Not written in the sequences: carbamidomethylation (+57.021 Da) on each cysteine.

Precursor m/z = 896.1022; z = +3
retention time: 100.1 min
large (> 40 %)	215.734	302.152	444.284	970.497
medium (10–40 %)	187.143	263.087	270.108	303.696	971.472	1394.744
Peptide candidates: {"GIMMENAGPDFEGQFYDKVLPTVK": "tentative"}
Measured neutral mass: 2685.285 Da
Peak assignments: 444.284 (y4), 970.497 (y17++), 302.152 (b3), 1394.744 (y12), 270.108 (int. GPD), 263.087 (int. MM)

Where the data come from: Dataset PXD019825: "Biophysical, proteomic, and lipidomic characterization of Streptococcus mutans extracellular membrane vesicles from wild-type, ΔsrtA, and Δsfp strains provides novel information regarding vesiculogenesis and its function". Species of origin: Streptococcus mutans serotype C. Sample conditions: material: cytoplasmic membrane; medium: Terleckyj defined medium; genotype: sfp deletion. Digestion: trypsin. MS used: Q Exactive HF.